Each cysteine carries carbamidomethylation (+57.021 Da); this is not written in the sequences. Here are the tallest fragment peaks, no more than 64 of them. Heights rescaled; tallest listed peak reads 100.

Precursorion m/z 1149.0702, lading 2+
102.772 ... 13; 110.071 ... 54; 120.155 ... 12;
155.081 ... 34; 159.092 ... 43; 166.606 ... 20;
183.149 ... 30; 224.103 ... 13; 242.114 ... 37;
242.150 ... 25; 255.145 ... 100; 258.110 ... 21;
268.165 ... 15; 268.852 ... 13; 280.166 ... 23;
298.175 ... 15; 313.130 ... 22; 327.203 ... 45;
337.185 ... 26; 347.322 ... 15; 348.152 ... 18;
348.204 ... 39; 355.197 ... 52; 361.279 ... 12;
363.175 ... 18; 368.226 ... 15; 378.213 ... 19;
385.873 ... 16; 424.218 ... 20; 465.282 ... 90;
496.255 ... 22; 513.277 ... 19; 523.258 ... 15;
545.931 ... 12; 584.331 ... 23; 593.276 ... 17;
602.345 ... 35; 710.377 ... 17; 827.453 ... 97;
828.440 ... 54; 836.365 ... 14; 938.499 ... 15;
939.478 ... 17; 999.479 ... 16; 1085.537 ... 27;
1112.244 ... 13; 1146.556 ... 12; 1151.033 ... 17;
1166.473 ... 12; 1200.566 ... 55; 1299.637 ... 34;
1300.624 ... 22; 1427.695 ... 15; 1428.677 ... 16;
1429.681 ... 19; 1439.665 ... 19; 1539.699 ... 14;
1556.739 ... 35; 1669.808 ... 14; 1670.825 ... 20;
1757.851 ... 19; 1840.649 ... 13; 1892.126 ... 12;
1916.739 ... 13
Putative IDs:
* WSGPLSLQEVDEQPQ(deam)HPLHV (medium, 65%)
* WSGPLSLQEVDEQ(deam)PQHPLHV (very low, 30%)
These differ only in where the modification sits.
Protein match: Phosphatidylethanolamine-binding protein 1 (PEBP1, P30086)
Protein's organism: Homo sapiens
Neutral mass: 2296.126 Da
Peak annotations (best match):
m/z 255.145: y2
m/z 465.282: y4
m/z 1200.566: y10
m/z 828.440: y7
m/z 110.071: immonium H
m/z 355.197: internal SGPL
m/z 159.092: immonium W
m/z 348.204: internal HPL
m/z 242.114: internal SGP
m/z 602.345: y5
m/z 1556.739: y13
m/z 1299.637: y11
m/z 1085.537: y9
m/z 280.166: internal PLS-H2O
m/z 313.130: b3-H2O
m/z 1670.825: y14 iso1
m/z 1429.681: y12 iso1
m/z 939.478: y8-NH3
m/z 1428.677: y12
m/z 298.175: internal PLS
m/z 368.226: y3
m/z 268.165: internal GPL
m/z 1539.699: y13-NH3
m/z 1669.808: y14
m/z 224.103: internal SGP-H2O

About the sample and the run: The sample derives from Homo sapiens. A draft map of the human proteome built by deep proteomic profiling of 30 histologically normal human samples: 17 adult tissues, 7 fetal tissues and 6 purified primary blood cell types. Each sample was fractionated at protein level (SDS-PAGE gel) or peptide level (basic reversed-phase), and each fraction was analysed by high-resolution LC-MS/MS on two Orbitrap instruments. Conditions of this sample: clinical group: histologically normal; time: adult; material: lung; extract: basic reversed-phase peptide fractionation; method: basic reversed-phase fractionation, LTQ Orbitrap Velos; fraction: 22. Frag. method: HCD.